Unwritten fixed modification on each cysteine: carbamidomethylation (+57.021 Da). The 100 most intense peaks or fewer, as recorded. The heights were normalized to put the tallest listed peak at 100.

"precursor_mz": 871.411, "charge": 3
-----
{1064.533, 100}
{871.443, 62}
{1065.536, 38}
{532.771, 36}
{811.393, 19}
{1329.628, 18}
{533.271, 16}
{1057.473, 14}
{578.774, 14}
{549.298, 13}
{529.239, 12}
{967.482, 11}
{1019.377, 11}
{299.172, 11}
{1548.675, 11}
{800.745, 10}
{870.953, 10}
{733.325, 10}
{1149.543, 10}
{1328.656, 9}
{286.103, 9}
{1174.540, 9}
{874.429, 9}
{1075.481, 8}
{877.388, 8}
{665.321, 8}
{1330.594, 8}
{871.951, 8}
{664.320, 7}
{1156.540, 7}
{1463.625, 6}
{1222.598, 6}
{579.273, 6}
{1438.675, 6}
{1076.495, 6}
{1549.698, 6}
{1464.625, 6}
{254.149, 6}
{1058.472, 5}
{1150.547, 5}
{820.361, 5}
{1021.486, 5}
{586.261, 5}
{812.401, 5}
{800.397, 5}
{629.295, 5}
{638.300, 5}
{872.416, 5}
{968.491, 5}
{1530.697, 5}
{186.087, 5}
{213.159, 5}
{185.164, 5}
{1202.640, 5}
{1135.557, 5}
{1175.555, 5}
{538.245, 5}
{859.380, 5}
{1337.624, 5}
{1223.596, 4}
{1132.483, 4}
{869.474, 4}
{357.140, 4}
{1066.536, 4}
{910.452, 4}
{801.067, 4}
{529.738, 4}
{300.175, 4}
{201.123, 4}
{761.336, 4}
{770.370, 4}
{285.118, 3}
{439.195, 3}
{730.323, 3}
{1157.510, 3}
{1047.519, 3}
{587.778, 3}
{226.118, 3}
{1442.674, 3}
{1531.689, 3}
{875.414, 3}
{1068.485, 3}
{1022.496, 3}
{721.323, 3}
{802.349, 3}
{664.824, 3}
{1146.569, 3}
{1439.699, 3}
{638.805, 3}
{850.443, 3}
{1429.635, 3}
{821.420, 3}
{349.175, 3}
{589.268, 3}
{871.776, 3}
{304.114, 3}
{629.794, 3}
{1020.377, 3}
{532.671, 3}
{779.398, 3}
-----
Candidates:
1. DVSHFFSGPTVTDSAPGVFDSISSR (0.99)
Molecular formula: C115H170N30O40
Calculated monoisotopic mass: 2611.2191 Da
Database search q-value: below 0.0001
Protein: Oxysterol-binding protein (Osbpl3, A0A8C2MEM6)
Residues: 157-181
Protein's organism: Cricetulus griseus
What each peak is: y10 = 1064.53; y10 isotope = 1065.54; y10²⁺ = 532.77; y7 = 811.39; y10²⁺ isotope = 533.27; b10-H2O = 1057.47; b11-H2O²⁺ = 578.77; y5 = 549.30; b10-H2O²⁺ = 529.24; y9 = 967.48; b15 = 1548.68; b6 = 733.33; int TDS-H2O = 286.10; b11 = 1174.54; b10 = 1075.48; b8 = 877.39; y6 = 664.32; b11-H2O = 1156.54; y12 = 1222.60; b11-H2O²⁺ isotope = 579.27; y14 = 1438.68; int PGV = 254.15; b10-H2O isotope = 1058.47; b7 = 820.36; b5 = 586.26; y7 isotope = 812.40; b12-H2O²⁺ = 629.30; b12²⁺ = 638.30; y9 isotope = 968.49; b15-H2O = 1530.70; y11 = 1135.56; b10²⁺ = 538.25; b8-H2O = 859.38; y13 = 1337.62; y12 isotope = 1223.60; y10 2nd isotope = 1066.54; y8 = 910.45; b10-H2O²⁺ isotope = 529.74; int TV = 201.12; b4 = 439.20; b14-H2O²⁺ = 730.32; y10-NH3 = 1047.52; b11²⁺ = 587.78; int APG = 226.12; b15-H2O isotope = 1531.69; b7-H2O = 802.35; b12²⁺ isotope = 638.81; y3 = 349.18; int TDS = 304.11; b12-H2O²⁺ isotope = 629.79

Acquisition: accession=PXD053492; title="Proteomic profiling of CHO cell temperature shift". Sample: Cricetulus griseus. Sample details: strain: CHO-K1 (monoclonal antibody producing); material: cells; medium: SFM-II; treatment: 37 °C (no shift). Proteins were cut into peptides with trypsin. Measured on Orbitrap Eclipse (HCD).